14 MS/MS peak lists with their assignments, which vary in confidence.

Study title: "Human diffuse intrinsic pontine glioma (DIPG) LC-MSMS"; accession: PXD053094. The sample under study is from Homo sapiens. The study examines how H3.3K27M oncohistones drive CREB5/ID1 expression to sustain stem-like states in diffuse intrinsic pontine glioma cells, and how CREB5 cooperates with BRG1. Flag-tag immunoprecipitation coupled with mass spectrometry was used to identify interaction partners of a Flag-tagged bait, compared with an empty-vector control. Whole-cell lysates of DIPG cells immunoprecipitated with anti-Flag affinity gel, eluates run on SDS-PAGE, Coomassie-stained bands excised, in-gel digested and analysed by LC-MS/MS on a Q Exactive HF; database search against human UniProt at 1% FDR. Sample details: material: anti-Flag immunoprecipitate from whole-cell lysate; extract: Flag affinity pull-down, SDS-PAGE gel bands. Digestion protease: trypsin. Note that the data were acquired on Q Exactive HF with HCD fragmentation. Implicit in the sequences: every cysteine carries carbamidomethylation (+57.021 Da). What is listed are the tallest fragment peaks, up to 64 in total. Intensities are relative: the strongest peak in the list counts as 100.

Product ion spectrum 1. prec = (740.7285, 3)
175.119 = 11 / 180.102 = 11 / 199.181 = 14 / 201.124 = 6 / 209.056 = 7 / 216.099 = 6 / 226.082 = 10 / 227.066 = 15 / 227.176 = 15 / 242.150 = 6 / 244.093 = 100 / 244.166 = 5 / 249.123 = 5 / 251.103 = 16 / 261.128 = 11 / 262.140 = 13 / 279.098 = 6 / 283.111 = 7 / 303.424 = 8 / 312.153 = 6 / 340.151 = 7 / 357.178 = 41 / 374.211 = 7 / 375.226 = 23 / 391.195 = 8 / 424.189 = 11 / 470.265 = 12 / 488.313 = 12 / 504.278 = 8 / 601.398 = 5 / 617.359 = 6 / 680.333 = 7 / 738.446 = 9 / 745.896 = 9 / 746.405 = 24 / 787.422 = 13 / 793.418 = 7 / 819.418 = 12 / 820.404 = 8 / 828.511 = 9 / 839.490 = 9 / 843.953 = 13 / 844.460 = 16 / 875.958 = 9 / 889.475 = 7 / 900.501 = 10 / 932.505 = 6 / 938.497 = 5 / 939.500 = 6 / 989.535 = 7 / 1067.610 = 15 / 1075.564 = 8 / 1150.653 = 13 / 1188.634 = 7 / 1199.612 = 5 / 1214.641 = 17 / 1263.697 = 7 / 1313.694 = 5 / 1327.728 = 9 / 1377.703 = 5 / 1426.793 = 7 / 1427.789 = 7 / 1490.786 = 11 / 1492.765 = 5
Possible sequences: {"DQLLLM(+15.99)YLM(+15.99)DLTHLILDK": 0.99}
Error: +2.5 ppm | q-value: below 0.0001
Identified fragments: LL-28 internal at 199.181, a2 at 216.099, b2-18 at 226.082, b2-17 at 227.066, LL internal at 227.176, QL internal at 242.150, b2 at 244.093, LM(+15.99) internal at 261.128, y2 at 262.140, b3-17 at 340.151, b3 at 357.178, LLM(+15.99) internal at 374.211, y3 at 375.226, LM(+15.99)Y internal at 424.189, b4 at 470.265, y4 at 488.313, y5 at 601.398, y6 at 738.446, y12^2 at 745.896, y13-64^2 at 787.422, y13^2 at 819.418, y7 at 839.490, y14^2 at 875.958, y15-64^2 at 900.501, y15^2 at 932.505, y9 at 1067.610, y10-64 at 1150.653, y10 at 1214.641, y11 at 1327.728, y12-64 at 1426.793, y12-64 isotope at 1427.789, y12 at 1490.786

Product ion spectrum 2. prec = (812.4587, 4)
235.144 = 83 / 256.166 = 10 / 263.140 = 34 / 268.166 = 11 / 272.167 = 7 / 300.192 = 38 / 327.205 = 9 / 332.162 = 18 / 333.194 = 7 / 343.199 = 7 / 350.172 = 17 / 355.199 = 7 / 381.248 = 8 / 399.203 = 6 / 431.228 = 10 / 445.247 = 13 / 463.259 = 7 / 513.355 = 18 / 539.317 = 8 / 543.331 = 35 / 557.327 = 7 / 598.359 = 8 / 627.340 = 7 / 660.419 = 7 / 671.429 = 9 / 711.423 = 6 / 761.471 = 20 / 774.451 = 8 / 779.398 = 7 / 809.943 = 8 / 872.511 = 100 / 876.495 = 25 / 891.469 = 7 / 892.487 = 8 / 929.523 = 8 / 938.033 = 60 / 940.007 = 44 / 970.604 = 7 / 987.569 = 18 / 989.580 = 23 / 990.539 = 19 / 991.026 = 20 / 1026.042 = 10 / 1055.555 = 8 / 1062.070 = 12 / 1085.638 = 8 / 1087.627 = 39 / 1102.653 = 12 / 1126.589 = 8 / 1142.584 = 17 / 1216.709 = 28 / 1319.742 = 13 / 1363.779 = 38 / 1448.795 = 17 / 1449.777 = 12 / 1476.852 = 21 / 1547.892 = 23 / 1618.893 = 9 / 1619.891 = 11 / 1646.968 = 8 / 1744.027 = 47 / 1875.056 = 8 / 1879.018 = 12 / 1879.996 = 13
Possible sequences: {"TISALAIAALAEAATPYGIESFDSVLKPLWK": 0.90}
Error: +14.4 ppm | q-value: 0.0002
Identified fragments: ALA internal at 256.166, y4^2 at 272.167, SVL internal at 300.192, AIAA internal at 327.205, y2 at 333.194, SALA internal at 343.199, b4-18 at 355.199, PYGI internal at 431.228, b6-18 at 539.317, y4 at 543.331, b6 at 557.327, y5 at 671.429, y14^2 at 809.943, y15^2 at 891.469, y16^2 at 940.007, y8 at 970.604, y17^2 at 990.539, y18^2 at 1026.042, y9 at 1085.638, y11 at 1319.742, y12 at 1448.795, y14 at 1618.893, y14 isotope at 1619.891, y16 at 1879.018

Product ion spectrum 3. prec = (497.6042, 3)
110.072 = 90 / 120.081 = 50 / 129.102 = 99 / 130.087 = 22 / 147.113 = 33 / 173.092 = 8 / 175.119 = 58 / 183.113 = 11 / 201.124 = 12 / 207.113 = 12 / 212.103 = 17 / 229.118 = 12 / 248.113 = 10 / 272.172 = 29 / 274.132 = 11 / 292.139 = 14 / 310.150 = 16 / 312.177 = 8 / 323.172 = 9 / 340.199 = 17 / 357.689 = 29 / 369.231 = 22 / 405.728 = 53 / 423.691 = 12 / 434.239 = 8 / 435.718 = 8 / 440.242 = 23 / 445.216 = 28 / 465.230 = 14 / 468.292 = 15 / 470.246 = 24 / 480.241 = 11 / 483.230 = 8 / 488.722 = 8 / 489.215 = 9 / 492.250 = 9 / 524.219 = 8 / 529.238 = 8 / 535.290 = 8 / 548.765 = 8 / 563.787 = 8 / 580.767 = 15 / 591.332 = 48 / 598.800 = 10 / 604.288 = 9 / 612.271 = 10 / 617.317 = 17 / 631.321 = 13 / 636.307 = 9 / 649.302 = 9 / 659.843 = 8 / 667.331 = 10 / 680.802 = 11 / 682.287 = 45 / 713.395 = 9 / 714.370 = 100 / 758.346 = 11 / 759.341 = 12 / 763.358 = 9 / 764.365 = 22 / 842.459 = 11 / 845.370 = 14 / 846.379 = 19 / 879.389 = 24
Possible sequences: {"ATHPNKKPFTGHR": 0.99}
Error: +0.4 ppm | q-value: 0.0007
Identified fragments: immonium H at 110.072, immonium F at 120.081, b2 at 173.092, y1 at 175.119, b3-18 at 292.139, b3 at 310.150, y2 at 312.177, PNK internal at 340.199, y6^2 at 357.689, y11^3 at 440.242, PNKK internal at 468.292, y4 at 470.246, y10^2 at 591.332, y5 at 617.317, y6 at 714.370, y7 at 842.459

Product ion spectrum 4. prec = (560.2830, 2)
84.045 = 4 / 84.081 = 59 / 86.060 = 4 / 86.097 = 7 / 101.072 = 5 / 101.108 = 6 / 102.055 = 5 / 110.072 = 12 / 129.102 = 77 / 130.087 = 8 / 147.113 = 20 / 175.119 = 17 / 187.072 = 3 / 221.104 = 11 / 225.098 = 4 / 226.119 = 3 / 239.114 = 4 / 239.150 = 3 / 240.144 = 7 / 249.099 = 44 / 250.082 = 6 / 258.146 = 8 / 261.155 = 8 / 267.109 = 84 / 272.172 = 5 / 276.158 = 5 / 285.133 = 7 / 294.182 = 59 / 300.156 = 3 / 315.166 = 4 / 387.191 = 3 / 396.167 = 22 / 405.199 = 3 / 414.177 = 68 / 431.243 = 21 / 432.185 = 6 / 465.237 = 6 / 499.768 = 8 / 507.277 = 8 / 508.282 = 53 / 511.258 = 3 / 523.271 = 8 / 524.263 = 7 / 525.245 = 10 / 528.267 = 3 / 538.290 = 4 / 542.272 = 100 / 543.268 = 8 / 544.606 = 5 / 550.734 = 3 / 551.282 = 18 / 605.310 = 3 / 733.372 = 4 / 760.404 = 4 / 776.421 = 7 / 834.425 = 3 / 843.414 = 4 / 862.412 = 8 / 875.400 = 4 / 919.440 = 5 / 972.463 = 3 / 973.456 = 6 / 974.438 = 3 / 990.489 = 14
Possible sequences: {"TREAEEKEK": 0.55}
Identified fragments: immonium E-18 at 84.045, immonium K-17 at 84.081, immonium K at 101.108, immonium E at 102.055, y1-18 at 129.102, y1-17 at 130.087, y1 at 147.113, b4-17^2 at 221.104, b2-18 at 240.144, y2-18 at 258.146, y2 at 276.158, b5-18^2 at 285.133, prec-18^2 at 551.282, y6 at 733.372, y7 at 862.412, b8 at 973.456

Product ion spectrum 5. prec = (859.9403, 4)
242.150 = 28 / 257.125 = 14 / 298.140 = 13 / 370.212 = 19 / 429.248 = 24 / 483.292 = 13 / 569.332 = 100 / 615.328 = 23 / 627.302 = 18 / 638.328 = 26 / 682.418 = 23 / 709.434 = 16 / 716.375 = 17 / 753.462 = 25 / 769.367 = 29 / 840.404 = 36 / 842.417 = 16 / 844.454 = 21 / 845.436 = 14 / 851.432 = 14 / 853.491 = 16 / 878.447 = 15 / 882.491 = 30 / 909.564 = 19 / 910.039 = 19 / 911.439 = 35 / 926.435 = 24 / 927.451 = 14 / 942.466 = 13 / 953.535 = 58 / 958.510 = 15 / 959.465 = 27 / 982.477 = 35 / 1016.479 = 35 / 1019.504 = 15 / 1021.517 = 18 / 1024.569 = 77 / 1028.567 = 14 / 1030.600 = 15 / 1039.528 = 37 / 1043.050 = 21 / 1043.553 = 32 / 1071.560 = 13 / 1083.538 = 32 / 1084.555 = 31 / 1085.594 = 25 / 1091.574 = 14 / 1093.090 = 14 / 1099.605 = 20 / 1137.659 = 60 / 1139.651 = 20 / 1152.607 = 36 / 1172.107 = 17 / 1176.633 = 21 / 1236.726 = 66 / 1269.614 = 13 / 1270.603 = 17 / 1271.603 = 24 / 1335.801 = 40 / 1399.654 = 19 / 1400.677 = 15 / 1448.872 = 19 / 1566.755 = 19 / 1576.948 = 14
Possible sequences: {"IIPALSNWEQILYVTEPEAWTAAAMYQATR": 0.90}
Error: +4.3 ppm | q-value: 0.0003
Identified fragments: y5 at 638.328, b7 at 709.434, y6 at 769.367, y7 at 840.404, y8 at 911.439, y9 at 982.477, y10 at 1083.538, b10 at 1152.607, y11 at 1269.614, y22^2 at 1271.603, y14 at 1566.755

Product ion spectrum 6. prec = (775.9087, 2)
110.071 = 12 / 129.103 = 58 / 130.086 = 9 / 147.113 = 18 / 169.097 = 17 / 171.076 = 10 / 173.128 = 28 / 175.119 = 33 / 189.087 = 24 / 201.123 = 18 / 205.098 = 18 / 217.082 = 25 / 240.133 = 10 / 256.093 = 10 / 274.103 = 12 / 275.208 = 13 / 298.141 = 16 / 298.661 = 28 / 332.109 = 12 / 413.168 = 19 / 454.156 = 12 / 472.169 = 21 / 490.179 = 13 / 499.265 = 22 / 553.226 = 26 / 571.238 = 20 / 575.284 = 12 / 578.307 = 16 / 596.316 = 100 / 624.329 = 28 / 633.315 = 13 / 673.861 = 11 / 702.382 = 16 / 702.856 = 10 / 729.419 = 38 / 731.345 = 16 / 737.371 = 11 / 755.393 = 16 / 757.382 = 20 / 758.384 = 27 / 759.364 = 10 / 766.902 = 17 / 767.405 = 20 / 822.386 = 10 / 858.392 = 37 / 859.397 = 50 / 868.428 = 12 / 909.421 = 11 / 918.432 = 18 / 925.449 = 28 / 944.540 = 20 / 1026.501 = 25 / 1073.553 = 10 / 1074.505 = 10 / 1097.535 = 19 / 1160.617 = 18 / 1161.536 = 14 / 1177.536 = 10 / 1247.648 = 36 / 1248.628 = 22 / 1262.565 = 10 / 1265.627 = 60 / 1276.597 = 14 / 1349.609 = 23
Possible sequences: {"FGVSSESKPEEVKK": 0.99}
Error: +2.6 ppm | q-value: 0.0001
Identified fragments: y1-18 at 129.103, y1-17 at 130.086, y1 at 147.113, b2 at 205.098, y2 at 275.208, y11^2 at 624.329, y12^2 at 673.861, y13^2 at 702.382, b13^2 at 702.856, y6 at 729.419, prec-18^2 at 766.902, prec-18^2 isotope at 767.405, y8 at 944.540, y10 at 1160.617, b11 at 1177.536, y11 at 1247.648, b12 at 1276.597

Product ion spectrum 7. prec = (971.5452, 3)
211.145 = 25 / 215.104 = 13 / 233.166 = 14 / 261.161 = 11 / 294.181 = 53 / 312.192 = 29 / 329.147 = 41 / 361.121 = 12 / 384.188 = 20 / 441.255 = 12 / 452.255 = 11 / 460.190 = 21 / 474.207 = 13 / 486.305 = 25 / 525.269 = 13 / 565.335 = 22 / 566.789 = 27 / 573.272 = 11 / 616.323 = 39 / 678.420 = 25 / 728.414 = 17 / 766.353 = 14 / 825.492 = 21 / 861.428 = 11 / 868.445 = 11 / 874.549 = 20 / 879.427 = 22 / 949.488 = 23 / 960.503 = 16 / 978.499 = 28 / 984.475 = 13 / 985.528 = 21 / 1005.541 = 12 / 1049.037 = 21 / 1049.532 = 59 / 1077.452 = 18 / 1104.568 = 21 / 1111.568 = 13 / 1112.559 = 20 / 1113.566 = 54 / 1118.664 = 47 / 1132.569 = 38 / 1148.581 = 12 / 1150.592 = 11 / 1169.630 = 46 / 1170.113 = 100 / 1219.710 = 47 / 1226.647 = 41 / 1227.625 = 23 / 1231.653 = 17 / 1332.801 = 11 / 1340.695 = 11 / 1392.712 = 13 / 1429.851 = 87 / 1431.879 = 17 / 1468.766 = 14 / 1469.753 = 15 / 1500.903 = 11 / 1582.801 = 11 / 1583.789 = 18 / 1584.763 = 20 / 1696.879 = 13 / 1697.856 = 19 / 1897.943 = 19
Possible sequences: {"FLTADM(+15.99)ALVATVYAPITFPPASVLLFK": 0.90}
Error: +11.3 ppm | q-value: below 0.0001
Identified fragments: a2 at 233.166, b2 at 261.161, y2 at 294.181, PIT internal at 312.192, PPASV internal at 452.255, y9^2 at 486.305, PPASVL internal at 565.335, b7 at 766.353, b8-18 at 861.428, y8 at 874.549, b8 at 879.427, b9-18 at 960.503, b9 at 978.499, b10 at 1049.532, y10 at 1118.664, b11-18 at 1132.569, b11 at 1150.592, y11 at 1219.710, b12-18 at 1231.653, y12 at 1332.801, y13 at 1429.851, y14 at 1500.903

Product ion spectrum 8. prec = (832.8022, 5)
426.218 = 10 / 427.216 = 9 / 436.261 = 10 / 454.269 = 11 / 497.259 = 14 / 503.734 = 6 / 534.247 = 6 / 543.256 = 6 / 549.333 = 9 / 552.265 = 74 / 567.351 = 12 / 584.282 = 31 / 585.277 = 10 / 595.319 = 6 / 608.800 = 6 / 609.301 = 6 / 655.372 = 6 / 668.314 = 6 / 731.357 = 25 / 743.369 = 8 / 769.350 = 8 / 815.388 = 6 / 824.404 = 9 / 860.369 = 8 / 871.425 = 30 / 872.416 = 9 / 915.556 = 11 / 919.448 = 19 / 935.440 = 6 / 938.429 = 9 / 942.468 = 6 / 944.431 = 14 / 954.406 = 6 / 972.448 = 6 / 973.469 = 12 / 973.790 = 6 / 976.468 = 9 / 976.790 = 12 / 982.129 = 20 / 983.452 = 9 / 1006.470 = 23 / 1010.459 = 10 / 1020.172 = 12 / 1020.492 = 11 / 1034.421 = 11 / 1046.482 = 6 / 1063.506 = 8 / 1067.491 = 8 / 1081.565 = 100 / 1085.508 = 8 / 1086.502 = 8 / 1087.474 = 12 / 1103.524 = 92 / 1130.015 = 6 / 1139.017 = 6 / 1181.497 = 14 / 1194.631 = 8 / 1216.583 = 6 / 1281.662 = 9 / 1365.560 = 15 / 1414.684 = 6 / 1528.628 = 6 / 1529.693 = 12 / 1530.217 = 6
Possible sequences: {"KYGVFFDDDYDYLQHLKEPSGPSELIPSSTFSAHNR": 0.90}
Error: +3.5 ppm | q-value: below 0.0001
Identified fragments: y3 at 426.218, PSEL internal at 427.216, y4 at 497.259, y9^2 at 503.734, y10-18^2 at 543.256, y10^2 at 552.265, y5 at 584.282, b5 at 595.319, y11^2 at 608.800, y11^2 isotope at 609.301, y6 at 731.357, y7-17 at 815.388, b22^3 at 872.416, y8 at 919.448, y18^2 at 942.468, b24^3 at 944.431, b8 at 972.448, b25^3 at 982.129, y9 at 1006.470, b16^2 at 1010.459, y28^3 at 1063.506, y10-18 at 1085.508, y10-17 at 1086.502, b9 at 1087.474, y10 at 1103.524, b18-18^2 at 1130.015, b18^2 at 1139.017, b11 at 1365.560, b12 at 1528.628

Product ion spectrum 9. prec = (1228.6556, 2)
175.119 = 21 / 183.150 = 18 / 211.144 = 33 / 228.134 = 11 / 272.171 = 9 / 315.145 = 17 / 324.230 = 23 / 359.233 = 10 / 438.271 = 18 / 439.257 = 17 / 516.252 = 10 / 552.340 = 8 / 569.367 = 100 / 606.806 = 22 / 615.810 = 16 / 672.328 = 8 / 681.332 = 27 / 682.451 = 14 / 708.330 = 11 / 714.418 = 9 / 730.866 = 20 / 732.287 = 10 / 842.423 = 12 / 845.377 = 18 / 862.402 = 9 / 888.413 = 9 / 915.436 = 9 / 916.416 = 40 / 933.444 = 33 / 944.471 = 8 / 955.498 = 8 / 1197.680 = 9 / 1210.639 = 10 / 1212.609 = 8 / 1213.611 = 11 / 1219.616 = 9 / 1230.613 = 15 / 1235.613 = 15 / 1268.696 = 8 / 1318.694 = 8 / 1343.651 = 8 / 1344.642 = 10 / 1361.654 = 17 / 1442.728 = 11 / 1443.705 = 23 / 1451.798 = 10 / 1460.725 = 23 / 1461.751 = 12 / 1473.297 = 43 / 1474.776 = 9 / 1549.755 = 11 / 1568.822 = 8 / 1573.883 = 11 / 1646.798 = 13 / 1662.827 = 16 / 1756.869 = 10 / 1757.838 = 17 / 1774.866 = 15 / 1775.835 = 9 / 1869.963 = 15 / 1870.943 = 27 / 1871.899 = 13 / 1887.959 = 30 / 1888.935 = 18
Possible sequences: {"QPHQEELAPTVMVWQIPLLNI": 0.90}
Error: +1.3 ppm | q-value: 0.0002
Identified fragments: IP-28 internal at 183.150, IP internal at 211.144, y2-18 at 228.134, WQ internal at 315.145, IPL internal at 324.230, y3 at 359.233, PLLN internal at 438.271, y5-17 at 552.340, y5 at 569.367, b11-18^2 at 606.806, b11^2 at 615.810, b12-18^2 at 672.328, b12^2 at 681.332, y6 at 682.451, b13^2 at 730.866, b6-17 at 732.287, b7-17 at 845.377, b7 at 862.402, b8-18 at 915.436, b8-17 at 916.416, b8 at 933.444, b16^2 at 944.471, b11-18 at 1212.609, b11-18 isotope at 1213.611, b11 at 1230.613, b12-18 at 1343.651, b12 at 1361.654, b13-17 at 1443.705, b13 at 1460.725, b14 at 1646.798, b15-18 at 1756.869, b15-17 at 1757.838, b15 at 1774.866, b16 at 1887.959

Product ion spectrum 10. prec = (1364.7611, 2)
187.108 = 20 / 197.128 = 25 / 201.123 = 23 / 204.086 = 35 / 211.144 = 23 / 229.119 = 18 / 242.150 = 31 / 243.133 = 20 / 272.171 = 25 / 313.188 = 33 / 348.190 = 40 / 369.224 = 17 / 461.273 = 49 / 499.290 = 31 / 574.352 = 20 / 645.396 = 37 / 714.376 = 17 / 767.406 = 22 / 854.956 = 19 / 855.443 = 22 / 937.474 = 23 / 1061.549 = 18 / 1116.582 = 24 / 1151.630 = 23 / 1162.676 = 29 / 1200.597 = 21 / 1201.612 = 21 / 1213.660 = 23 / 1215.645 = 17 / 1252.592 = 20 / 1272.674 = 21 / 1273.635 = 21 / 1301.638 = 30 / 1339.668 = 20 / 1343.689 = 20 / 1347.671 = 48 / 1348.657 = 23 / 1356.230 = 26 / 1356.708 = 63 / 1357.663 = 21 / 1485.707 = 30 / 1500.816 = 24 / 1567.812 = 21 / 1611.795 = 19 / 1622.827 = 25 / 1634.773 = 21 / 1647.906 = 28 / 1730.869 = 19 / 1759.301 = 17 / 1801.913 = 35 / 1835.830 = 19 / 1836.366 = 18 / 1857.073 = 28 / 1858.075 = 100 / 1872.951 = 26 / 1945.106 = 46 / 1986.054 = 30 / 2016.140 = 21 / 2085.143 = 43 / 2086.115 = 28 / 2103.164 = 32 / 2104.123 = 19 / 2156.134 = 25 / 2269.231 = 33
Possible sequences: {"SVLQAQSASPIFTHVYAALVAIINSK": 0.90}
Error: +4.3 ppm | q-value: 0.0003
Identified fragments: b2 at 187.108, LQA internal at 313.188, y3 at 348.190, y4 at 461.273, b5 at 499.290, y5 at 574.352, y6 at 645.396, b7 at 714.376, b8-18 at 767.406, y11 at 1162.676, prec-17^2 at 1356.230, y17 at 1857.073, y20-17 at 2085.143

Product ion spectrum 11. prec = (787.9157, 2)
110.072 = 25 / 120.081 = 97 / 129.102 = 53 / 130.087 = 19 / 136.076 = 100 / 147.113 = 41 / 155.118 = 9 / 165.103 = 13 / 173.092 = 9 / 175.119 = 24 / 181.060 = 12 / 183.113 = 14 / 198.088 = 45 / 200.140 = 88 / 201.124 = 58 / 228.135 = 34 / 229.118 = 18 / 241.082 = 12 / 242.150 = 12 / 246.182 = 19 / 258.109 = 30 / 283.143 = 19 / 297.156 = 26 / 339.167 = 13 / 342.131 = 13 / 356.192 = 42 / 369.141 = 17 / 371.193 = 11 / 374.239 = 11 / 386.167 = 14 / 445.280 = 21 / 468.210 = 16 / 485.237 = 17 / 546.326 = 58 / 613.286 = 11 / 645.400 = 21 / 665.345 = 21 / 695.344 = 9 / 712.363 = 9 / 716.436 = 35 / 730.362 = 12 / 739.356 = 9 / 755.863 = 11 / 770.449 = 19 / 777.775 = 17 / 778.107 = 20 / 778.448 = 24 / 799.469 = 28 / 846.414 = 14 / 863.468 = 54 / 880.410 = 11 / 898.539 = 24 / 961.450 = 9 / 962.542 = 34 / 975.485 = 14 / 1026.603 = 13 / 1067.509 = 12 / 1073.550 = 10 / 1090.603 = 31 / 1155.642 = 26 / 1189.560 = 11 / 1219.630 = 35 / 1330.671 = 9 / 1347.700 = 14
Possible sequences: {"NLQEQVM(+15.99)AVTAQVK": 0.99}
Error: +2.2 ppm | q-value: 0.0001
Identified fragments: y1-18 at 129.102, y1-17 at 130.087, y1 at 147.113, TA internal at 173.092, VT-18 internal at 183.113, a2 at 200.140, VT internal at 201.124, b2 at 228.135, LQ internal at 242.150, y2 at 246.182, QE internal at 258.109, b3-17 at 339.167, b3 at 356.192, LQE internal at 371.193, y3 at 374.239, QEQ internal at 386.167, y4 at 445.280, b4-17 at 468.210, b4 at 485.237, y5 at 546.326, b5 at 613.286, y6 at 645.400, y12-18^2 at 665.345, b6-17 at 695.344, b6 at 712.363, y7 at 716.436, y8-64 at 799.469, y8 at 863.468, y9-64 at 898.539, y9 at 962.542, y10-64 at 1026.603, y10-17 at 1073.550, y10 at 1090.603, y11-64 at 1155.642, y11 at 1219.630, y12-17 at 1330.671, y12 at 1347.700

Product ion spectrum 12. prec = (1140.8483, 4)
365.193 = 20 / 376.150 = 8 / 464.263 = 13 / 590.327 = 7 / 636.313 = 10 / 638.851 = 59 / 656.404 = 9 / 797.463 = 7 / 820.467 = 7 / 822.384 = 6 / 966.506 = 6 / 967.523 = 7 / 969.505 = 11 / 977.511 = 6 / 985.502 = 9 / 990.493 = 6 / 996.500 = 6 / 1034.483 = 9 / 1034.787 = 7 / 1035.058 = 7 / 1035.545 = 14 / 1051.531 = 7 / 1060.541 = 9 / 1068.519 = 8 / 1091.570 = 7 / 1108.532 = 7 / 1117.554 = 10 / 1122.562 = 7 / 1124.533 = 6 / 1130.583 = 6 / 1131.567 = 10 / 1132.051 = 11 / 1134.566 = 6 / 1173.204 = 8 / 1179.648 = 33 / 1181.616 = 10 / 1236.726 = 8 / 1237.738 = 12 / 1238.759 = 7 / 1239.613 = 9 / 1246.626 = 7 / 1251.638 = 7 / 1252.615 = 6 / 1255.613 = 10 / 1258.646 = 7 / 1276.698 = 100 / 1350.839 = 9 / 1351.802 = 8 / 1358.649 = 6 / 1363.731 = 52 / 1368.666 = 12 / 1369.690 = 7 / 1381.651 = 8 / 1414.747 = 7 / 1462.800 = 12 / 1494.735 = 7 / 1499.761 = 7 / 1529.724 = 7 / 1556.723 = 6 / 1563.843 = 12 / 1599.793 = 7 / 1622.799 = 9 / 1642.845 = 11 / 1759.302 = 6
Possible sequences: {"LNHVGDWGTQFGMLIAHLQDKFPDYLTVSPPIGDLQVFYK": 0.90}
Error: +14.3 ppm | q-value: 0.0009
Identified fragments: b3 at 365.193, PDY internal at 376.150, b4 at 464.263, y10^2 at 590.327, b6 at 636.313, y11^2 at 638.851, y6 at 797.463, b7 at 822.384, y8 at 969.505, b19-17^2 at 1051.531, y19-17^2 at 1091.570, b10 at 1108.532, b20^2 at 1117.554, y10 at 1179.648, b22-17^2 at 1246.626, y11 at 1276.698, y12 at 1363.731, y13 at 1462.800, b14 at 1556.723, y14 at 1563.843, b29^2 at 1642.845

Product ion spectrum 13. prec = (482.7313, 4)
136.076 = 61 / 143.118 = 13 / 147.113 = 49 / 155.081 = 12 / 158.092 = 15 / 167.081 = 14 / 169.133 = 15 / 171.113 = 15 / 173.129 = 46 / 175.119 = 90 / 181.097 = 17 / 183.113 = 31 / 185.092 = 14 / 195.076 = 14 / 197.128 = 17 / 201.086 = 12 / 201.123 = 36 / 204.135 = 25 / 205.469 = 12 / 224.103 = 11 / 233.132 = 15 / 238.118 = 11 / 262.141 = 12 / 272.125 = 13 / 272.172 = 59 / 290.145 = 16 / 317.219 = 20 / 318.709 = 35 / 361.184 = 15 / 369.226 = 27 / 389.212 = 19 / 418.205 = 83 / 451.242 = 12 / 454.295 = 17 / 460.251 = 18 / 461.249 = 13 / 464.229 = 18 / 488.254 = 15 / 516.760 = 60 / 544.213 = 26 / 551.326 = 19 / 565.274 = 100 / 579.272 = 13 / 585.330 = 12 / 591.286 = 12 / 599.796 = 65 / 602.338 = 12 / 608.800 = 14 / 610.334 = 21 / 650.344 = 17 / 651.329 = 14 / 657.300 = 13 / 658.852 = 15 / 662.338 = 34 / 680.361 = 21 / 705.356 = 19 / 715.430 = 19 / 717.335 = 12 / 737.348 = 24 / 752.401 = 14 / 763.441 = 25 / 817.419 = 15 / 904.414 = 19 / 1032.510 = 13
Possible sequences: {"KSDRPVYEGPSM(+15.99)FGGER": 0.90}
Error: +3.5 ppm | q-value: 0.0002
Identified fragments: immonium Y at 136.076, y1-17 at 158.092, y1 at 175.119, y3^2 at 181.097, y3 at 361.184, y4 at 418.205, b8^2 at 488.254, b9^2 at 516.760, y5 at 565.274, b11-18^2 at 599.796, b11^2 at 608.800, b9 at 1032.510

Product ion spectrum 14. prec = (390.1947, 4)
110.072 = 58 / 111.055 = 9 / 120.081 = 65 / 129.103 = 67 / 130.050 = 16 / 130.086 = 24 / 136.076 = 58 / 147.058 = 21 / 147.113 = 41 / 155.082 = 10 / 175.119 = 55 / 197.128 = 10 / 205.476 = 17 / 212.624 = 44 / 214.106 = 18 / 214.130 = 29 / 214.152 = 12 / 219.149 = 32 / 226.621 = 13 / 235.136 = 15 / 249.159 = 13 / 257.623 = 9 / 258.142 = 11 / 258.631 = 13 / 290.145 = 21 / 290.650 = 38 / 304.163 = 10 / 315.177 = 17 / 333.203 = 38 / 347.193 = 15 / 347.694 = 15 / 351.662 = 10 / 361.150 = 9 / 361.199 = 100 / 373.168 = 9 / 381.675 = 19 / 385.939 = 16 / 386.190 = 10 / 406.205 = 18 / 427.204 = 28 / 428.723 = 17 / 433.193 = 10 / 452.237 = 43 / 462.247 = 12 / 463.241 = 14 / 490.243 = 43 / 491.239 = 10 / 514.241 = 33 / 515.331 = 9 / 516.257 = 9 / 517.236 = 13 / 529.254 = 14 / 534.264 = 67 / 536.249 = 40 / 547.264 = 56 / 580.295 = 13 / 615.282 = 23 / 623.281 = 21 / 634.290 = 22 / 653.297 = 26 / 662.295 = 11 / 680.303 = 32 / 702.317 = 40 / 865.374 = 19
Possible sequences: {"RGTHQLYSTSHDR": 0.99}
Error: +3.4 ppm | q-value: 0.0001
Identified fragments: immonium H at 110.072, immonium Y at 136.076, y1 at 175.119, y3^2 at 214.106, b2 at 214.130, b4^2 at 226.621, y4^2 at 257.623, y2 at 290.145, b5^2 at 290.650, b3 at 315.177, b6^2 at 347.193, y6^2 at 351.662, prec-17^4 at 385.939, prec-17^4 isotope at 386.190, y3 at 427.204, b7^2 at 428.723, y7^2 at 433.193, b4 at 452.237, b8-18^2 at 463.241, y4 at 514.241, b5 at 580.295, y5 at 615.282, y6 at 702.317, y7 at 865.374